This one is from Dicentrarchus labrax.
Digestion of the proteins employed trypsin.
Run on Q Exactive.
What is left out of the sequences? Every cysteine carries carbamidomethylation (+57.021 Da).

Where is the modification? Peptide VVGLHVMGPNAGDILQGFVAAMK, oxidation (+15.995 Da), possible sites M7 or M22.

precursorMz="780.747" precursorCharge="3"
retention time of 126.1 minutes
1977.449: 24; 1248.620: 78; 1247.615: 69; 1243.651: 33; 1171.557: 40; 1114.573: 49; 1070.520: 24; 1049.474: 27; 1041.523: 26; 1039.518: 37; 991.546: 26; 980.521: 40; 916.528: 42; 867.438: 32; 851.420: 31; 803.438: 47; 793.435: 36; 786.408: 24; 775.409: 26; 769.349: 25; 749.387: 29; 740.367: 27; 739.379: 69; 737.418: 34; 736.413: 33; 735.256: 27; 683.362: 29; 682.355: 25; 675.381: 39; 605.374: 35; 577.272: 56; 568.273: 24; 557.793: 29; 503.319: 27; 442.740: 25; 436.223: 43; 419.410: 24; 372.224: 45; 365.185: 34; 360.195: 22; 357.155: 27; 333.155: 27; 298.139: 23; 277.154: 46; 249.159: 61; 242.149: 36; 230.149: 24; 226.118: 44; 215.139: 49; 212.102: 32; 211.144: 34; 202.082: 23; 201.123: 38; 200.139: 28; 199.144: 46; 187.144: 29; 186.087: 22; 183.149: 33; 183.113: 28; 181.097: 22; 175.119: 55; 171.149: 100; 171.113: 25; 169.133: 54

The location is M22: VVGLHVMGPNAGDILQGFVAAM(+15.99)K. The modification must be on M22, not on M7, to fit y4 at 436.223, y7 at 739.379 and b13 at 1247.615.

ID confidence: firm
Annotation:
171.149 → a2
1248.620 → y12-NH3
1247.615 → b13
739.379 → y7
1114.573 → b12-H2O
803.438 → y8-CH4SO
199.144 → b2
372.224 → y4-CH4SO
436.223 → y4
916.528 → y9-CH4SO
980.521 → y9
675.381 → y7-CH4SO
242.149 → internal VAA
793.435 → b8
605.374 → b6
365.185 → y3
736.413 → b7
867.438 → y8
557.793 → b12-H2O(2+)
333.155 → internal QGF
682.355 → y6
568.273 → internal PNAGDI
230.149 → y2-CH4SO